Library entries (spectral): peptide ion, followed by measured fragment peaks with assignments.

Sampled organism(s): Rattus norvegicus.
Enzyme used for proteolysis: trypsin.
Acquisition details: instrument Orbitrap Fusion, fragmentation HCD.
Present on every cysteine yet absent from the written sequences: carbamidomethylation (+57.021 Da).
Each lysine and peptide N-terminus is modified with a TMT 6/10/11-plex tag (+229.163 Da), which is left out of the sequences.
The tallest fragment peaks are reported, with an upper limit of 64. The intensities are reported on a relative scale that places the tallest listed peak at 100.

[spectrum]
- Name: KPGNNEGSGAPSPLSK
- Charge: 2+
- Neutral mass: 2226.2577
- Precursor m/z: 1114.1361
M/Z, RA, assignment
138.055, 2, 
151.851, 3, 
151.860, 5, 
151.861, 5, 
151.880, 5, 
151.891, 2, 
151.917, 2, 
159.133, 2, 
173.150, 5, 
175.156, 2, 
176.159, 4, 
183.149, 2, 
186.153, 6, 
188.159, 6, 
229.166, 3, 
229.186, 2, 
230.170, 100, tag ion
230.176, 5, 
247.197, 3, 
248.181, 3, 
269.124, 3, int PGN
298.176, 3, int SPL
308.192, 2, 
313.244, 6, 
331.254, 3, 
352.237, 2, 
359.250, 2, y1-NH3
360.090, 2, 
366.141, 3, 
376.276, 13, y1
383.169, 2, int PGNN
412.277, 3, 
415.288, 2, 
463.308, 17, y2
535.820, 3, 
559.434, 27, a1
578.330, 5, 
587.429, 41, b1
607.849, 2, 
632.607, 2, 
650.358, 7, b9++
671.878, 2, 
673.445, 27, y4
685.876, 4, b10++
756.327, 3, 
760.478, 6, y5
767.296, 2, 
768.916, 3, b12-H2O++
784.323, 2, 
839.520, 3, y6-H2O
855.545, 5, b4
857.530, 21, y6
928.565, 2, y7
969.592, 4, b5
985.591, 3, y8
1070.642, 2, a6
1072.623, 2, y9
1098.630, 3, b6
1129.640, 2, y10
1299.706, 3, b9
1342.755, 4, a10
1370.742, 3, b10
1376.206, 2, 
1505.122, 2, 
Certainty: very strong

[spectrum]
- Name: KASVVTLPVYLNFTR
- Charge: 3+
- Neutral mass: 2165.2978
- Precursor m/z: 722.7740
M/Z, RA, assignment
120.081, 8, immonium F
136.075, 12, immonium Y
158.092, 5, y1-NH3
169.133, 29, int PV-CO
175.119, 16, y1
197.128, 16, int PV
230.170, 45, tag ion
248.181, 22, 
249.160, 6, 
259.140, 7, y2-NH3
273.212, 5, 
276.167, 5, y2
280.220, 7, 
294.218, 9, b1++
301.207, 8, 
315.739, 11, 
329.736, 14, b2++
359.255, 26, 
360.192, 20, int PVY
364.247, 5, b3-H2O++
365.239, 7, 
373.253, 100, b3++
391.198, 8, int YLN
406.209, 5, y3-NH3
408.287, 6, 
408.789, 91, 
422.294, 6, 
422.787, 72, b4++
447.279, 18, 
458.323, 27, 
472.321, 63, b5++
473.276, 6, int LPVY
489.824, 15, 
500.831, 15, 
500.852, 6, 
503.821, 19, 
508.847, 16, 
513.840, 43, b6-H2O++
520.251, 9, y4-NH3
522.845, 66, b6++
537.278, 9, y4
546.365, 6, 
560.364, 12, 
570.381, 13, b7-H2O++
579.387, 18, b7++
587.428, 8, b1
641.395, 6, 
650.362, 11, y5
658.463, 7, b2
677.447, 6, b9++
706.434, 7, 
745.497, 16, b3
813.425, 25, y6
816.571, 10, a4
844.566, 17, b4
912.493, 17, y7
943.634, 11, b5
1009.545, 69, y8
1026.672, 7, b6-H2O
1044.681, 12, b6
1122.629, 8, y9
1123.631, 8, y9 M+1
1223.678, 11, y10
1322.744, 6, y11
Certainty: very strong